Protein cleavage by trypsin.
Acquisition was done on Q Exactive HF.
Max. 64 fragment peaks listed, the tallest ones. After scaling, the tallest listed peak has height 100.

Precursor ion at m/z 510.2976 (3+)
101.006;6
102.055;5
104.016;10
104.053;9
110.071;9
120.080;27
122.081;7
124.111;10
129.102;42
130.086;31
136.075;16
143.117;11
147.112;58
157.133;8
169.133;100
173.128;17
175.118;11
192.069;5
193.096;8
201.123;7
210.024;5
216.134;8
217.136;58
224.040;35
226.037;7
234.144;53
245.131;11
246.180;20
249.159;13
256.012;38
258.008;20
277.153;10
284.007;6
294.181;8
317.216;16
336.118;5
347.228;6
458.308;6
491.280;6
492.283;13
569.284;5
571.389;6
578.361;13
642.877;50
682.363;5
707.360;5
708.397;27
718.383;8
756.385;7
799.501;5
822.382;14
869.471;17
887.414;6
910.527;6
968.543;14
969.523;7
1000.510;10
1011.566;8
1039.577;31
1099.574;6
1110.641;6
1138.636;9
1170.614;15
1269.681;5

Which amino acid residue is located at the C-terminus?
K, that is, lysine.

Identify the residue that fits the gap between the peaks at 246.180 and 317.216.
The gap comes to 71.036. The residue that fits is alanine (A), residue mass 71.037.

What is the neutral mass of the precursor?
1527.871 Da, calculated as (m/z − 1.00728) × 3.

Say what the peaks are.
147.112 [y1], 217.136 [a2], 642.877 [y11 2+], 129.102 [y1-H2O], 130.086 [y1-NH3], 708.397 [y12 2+], 246.180 [y2], 317.216 [y3], 578.361 [y10 2+], 245.131 [b2], 1000.510 [b8], 104.053 [Imm-M], 102.055 [Imm-E]

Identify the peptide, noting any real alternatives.
LMEVIREELVAVK (firm, 99%)

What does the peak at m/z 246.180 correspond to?
m/z 246.180 is labelled y2, which refers to the last 2 residues (VK), charge 1+.

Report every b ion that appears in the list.
b2 and b8.